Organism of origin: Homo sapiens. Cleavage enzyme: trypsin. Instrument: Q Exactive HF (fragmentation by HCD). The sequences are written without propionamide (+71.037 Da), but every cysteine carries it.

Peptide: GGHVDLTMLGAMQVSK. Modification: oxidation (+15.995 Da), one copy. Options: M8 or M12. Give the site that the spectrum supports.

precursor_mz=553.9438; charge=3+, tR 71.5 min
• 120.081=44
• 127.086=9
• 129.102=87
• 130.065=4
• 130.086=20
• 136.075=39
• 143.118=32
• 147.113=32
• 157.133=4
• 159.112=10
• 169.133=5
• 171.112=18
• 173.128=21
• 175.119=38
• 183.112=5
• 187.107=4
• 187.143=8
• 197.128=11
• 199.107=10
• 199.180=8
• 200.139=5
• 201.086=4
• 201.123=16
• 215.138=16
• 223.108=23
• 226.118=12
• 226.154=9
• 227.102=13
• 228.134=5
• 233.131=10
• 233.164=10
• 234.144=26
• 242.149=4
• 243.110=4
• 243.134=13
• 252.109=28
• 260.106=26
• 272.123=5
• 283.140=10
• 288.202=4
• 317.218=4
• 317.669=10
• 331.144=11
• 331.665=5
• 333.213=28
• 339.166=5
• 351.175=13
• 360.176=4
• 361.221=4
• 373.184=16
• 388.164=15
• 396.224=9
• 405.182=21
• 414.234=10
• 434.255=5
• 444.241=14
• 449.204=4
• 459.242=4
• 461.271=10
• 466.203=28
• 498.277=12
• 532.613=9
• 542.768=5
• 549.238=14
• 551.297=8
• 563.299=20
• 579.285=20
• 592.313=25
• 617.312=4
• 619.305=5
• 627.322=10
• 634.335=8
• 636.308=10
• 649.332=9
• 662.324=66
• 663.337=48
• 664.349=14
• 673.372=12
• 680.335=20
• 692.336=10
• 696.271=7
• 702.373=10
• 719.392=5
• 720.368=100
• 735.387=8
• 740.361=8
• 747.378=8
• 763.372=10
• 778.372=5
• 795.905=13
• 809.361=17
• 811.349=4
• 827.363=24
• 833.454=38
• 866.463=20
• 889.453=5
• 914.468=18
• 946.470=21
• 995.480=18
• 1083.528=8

y_5 at 592.313, y_7 at 720.368 and y_8 at 833.454 will fit M8 but will not fit M12. The peptide is GGHVDLTM(+15.99)LGAMQVSK, with the modification on M8.

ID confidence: 0.99
Matched peaks: 129.102 -> y_1-H2O | 130.086 -> y_1-NH3 | 147.113 -> y_1 | 234.144 -> y_2 | 242.149 -> int(LGA) | 252.109 -> b_3 | 260.106 -> int(GAM) | 331.144 -> int(AMQ) | 331.665 -> b_7-H2O^2+ | 333.213 -> y_3 | 351.175 -> b_4 | 388.164 -> int(GAMQ) | 405.182 -> b_8-H2O^2+ | 444.241 -> y_4-NH3 | 461.271 -> y_4 | 466.203 -> b_5 | 532.613 -> precursor-CH4SO^3+ | 579.285 -> b_6 | 592.313 -> y_5 | 662.324 -> b_7-H2O | 680.335 -> b_7 | 720.368 -> y_7 | 763.372 -> b_8-CH4SO | 809.361 -> b_8-H2O | 827.363 -> b_8 | 833.454 -> y_8